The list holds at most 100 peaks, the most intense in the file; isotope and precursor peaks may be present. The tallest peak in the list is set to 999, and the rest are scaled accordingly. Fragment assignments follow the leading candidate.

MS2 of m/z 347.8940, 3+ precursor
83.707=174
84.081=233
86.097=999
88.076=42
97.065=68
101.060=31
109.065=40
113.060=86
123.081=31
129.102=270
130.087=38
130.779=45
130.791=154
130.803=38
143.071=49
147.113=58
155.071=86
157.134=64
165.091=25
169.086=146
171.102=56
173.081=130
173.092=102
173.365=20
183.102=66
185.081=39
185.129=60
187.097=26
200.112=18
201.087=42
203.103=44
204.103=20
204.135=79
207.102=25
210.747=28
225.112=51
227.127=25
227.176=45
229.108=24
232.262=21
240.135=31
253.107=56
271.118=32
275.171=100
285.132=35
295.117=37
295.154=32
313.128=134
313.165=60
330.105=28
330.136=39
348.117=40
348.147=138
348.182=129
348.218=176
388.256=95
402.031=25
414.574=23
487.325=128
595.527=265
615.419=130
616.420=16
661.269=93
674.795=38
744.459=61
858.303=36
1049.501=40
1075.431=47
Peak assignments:
147.11: y(1) +K
204.14: y(2) +G
275.17: y(3) +A
388.26: y(4) +L
487.33: y(5) +V
615.42: y(6) +K
744.46: y(7) +E
227.18: b(2) +LL
129.10: y(1)-H2O
130.09: y(1)-NH3
84.08: imm. K-NH3
86.10: imm. L/I
616.42: y(6)+i
Suggested sequence: LLAEKVLAGK
Probability: 99%
Modified residues: none
Formula: C48H88N12O13
Monoisotopic mass: 1040.6594 Da
Precursor mass error: +0.8 ppm
Matched intensity: 40%
Protein: Guanine nucleotide-binding protein G(s) subunit alpha isoforms short (GNAS, P63092)
Protein positions: 296-305
Organism: Homo sapiens
Measured neutral mass: 1040.660 Da
Order not fixed by the main ion series: none

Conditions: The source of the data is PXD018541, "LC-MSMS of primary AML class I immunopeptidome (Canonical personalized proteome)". Derived from Homo sapiens. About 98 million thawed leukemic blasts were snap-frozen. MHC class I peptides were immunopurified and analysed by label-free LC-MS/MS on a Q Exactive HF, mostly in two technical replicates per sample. Experimental condition: material: leukemic blasts; clinical group: acute myeloid leukemia; extract: MHC class I peptides. No protease digestion was performed before the peptides were measured. For these measurements the instrument was Q Exactive HF.